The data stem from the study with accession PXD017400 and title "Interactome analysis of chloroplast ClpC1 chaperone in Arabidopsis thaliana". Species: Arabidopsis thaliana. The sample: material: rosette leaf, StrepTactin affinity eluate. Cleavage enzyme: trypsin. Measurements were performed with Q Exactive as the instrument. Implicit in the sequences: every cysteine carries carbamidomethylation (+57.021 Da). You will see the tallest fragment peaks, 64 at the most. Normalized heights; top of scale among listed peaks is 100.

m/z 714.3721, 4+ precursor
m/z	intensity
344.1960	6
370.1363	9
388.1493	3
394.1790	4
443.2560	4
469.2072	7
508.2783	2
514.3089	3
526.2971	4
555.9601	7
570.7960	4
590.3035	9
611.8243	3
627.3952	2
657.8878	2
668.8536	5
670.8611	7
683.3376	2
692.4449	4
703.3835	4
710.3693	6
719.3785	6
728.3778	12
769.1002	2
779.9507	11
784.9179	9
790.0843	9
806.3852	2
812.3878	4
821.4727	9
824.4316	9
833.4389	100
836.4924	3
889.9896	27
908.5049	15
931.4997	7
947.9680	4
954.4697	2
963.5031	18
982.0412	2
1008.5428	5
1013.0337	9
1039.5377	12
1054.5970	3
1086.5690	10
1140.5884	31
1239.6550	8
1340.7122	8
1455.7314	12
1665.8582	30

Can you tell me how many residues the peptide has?
Number of residues: 26.

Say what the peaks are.
y4 (514.31); y5 (627.40); y7 (821.47); y8 (908.50); y9 (1039.54); y10 (1140.59); y10++ (570.80); y11 (1239.66); y12 (1340.71); y12++ (670.86); y13 (1455.73); y13++ (728.38); y14++ (784.92); y15 (1665.86); y15++ (833.44); y15+++ (555.96); y16++ (889.99); y17++ (963.50); y18++ (1013.03); y19++ (1086.57); y21+++ (790.08); b4 (388.15); b7 (683.34); y11-NH3++ (611.82); y13-H2O++ (719.38); y15-H2O++ (824.43); y17-CH4SO++ (931.50); b4-H2O (370.14); b5-H2O (469.21); b8-H2O (812.39); int PVF (344.20); int FVM[Oxidation] (394.18); int PVFVM[Oxidation] (590.30); int PVFVM[Oxidation]L (703.38)

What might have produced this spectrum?
NDASVPVFVM[Oxidation]LPLDTVTMSGHLNKPR [99%]